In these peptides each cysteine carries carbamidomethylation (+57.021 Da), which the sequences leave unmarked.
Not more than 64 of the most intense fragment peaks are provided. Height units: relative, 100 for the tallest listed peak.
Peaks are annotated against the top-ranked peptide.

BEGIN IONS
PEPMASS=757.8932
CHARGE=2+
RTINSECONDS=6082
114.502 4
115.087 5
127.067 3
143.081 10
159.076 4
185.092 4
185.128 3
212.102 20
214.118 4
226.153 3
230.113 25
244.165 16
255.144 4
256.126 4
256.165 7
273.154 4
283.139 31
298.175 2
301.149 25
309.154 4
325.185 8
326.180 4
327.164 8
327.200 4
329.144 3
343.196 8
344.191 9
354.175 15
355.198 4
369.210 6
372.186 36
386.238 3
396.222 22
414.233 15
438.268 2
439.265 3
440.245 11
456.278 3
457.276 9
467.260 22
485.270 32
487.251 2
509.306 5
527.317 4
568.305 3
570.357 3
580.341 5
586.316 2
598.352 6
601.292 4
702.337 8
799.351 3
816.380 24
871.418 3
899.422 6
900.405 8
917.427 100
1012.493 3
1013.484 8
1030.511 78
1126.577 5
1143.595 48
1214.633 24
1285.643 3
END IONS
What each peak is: 917.427 y8, 1030.511 y9, 1143.595 y10, 372.186 b5, 485.270 b6, 283.139 b4-H2O, 301.149 b4, 230.113 b3, 1214.633 y11, 816.380 y7, 467.260 b6-H2O, 212.102 b3-H2O, 244.165 y2, 354.175 b5-H2O, 143.081 b2, 344.191 a5, 457.276 a6, 900.405 y8-NH3, 343.196 int SAAL, 1013.484 y9-NH3, 702.337 y6, 256.165 int AAL, 899.422 y8-H2O, 598.352 b7, 115.087 a2, 580.341 b7-H2O, 1126.577 y10-NH3, 159.076 int AS, 273.154 a4, 601.292 y5, 355.198 y3-NH3, 1012.493 y9-H2O, 799.351 y7-NH3, 570.357 a7, 185.128 int AL, 226.153 y2-H2O, 487.251 y4
Ranking: {"AASAALITNTNS(fo)QPK": "high, 90%"}
Chemical formula: C63H107N19O24
Theoretical neutral mass: 1513.7736 Da
Order not fixed by the main ion series: S12-Q13, P14-K15

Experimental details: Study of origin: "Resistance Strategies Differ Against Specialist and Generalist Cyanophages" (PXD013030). The protein sample was treated with trypsin for digestion. Acquisition details: instrument Q Exactive, fragmentation HCD.